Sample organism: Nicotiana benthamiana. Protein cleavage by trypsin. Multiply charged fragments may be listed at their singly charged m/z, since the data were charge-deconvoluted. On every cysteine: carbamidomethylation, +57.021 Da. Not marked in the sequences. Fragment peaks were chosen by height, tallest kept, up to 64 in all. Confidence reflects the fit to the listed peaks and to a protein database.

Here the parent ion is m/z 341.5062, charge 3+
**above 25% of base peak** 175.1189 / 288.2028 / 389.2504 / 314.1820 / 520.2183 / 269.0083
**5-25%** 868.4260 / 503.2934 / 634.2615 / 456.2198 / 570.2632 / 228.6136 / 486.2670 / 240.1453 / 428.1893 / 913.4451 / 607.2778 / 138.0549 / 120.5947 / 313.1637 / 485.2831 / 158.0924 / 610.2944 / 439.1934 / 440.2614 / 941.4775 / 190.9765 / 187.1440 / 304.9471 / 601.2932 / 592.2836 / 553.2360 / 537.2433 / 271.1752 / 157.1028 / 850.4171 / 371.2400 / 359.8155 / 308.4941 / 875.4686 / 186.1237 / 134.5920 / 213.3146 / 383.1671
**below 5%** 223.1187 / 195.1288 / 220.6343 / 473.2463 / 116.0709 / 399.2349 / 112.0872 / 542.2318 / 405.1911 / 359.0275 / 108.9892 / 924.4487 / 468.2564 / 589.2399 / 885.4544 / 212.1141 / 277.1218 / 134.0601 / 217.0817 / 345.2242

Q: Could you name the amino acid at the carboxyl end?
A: Arginine, written R.

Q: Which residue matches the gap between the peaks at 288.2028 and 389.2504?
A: The step is 101.0476; threonine (T) has residue mass 101.0477 and matches it.

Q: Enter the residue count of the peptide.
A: The peptide is 8 residues long.

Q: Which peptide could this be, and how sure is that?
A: M[+15.9949]RTDNTIR
Chance of being right: 0.99

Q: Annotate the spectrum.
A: 175.12: y1, 288.20: y2, 389.25: y3, 195.13: y3^2, 503.29: y4, 875.47: y7, 405.19: b3, 520.22: b4, 634.26: b5, 158.09: y1-NH3, 271.18: y2-NH3, 371.24: y3-H2O, 186.12: y3-H2O^2, 485.28: y4-H2O, 486.27: y4-NH3, 601.29: y5-NH3, 240.15: b2-CH4SO, 456.22: b4-CH4SO, 570.26: b5-CH4SO, 217.08: int. TD, 112.09: immonium R-NH3

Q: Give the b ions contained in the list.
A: b3, b4 and b5.

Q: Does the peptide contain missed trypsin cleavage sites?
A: Count: 1. Location: after R2.